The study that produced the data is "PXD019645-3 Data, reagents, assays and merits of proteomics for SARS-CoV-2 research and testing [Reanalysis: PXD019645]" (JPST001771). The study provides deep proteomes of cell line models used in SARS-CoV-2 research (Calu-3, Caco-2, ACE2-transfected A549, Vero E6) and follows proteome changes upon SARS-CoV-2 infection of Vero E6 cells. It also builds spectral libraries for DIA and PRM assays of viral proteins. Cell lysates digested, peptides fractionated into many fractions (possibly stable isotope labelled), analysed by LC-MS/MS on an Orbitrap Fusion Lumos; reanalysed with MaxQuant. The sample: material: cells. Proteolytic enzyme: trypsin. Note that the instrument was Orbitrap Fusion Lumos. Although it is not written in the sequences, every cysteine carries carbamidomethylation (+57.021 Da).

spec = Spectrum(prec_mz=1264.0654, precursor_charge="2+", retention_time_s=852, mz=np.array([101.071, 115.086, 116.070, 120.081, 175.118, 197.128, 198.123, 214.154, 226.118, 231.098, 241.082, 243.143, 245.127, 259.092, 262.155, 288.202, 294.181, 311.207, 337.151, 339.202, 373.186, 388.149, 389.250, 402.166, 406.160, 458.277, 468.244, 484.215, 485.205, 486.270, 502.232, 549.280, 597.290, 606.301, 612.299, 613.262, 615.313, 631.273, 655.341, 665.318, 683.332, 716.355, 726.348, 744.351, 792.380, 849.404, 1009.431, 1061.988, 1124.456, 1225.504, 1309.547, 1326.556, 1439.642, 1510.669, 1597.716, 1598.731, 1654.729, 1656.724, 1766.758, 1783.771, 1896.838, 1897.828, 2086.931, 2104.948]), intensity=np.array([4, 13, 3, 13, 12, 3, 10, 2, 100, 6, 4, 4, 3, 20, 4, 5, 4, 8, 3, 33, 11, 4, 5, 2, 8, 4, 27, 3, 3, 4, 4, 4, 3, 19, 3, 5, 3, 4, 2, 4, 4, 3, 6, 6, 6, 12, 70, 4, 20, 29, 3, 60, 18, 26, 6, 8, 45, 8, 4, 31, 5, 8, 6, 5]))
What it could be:
1. EEFPQIEGSALTTDCGWGCTLR (confident, 99%)
PTMs: only the fixed ones
Chemical formula: C107H163N29O38S2
Monoisotopic mass: 2526.1155 Da
Bond coverage: 19 of 21
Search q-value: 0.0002
Observed mass: 2526.116 Da
Peak annotations: immonium Q at 101.07, immonium F at 120.08, y1 at 175.12, int. PQ-CO at 198.12, int. PQ at 226.12, a2 at 231.10, b2-H2O at 241.08, int. FP at 245.13, b2 at 259.09, y2 at 288.20, int. PQI at 339.20, int. FPQ at 373.19, b3-H2O at 388.15, y3 at 389.25, b3 at 406.16, int. PQIE at 468.24, b4-H2O at 485.21, int. FPQI at 486.27, int. EFPQ at 502.23, y4 at 549.28, y5 at 606.30, int. PQIEGS at 612.30, b5-H2O at 613.26, b5 at 631.27, a6 at 716.36, b6-H2O at 726.35, b6 at 744.35, y6 at 792.38, y7 at 849.40, y8 at 1009.43, y9 at 1124.46, y10 at 1225.50, y11 at 1326.56, y12 at 1439.64, y13 at 1510.67, y14 at 1597.72, y14 M+1 at 1598.73, y15 at 1654.73, y16 at 1783.77, y17 at 1896.84, y17 M+1 at 1897.83, y19-NH3 at 2104.95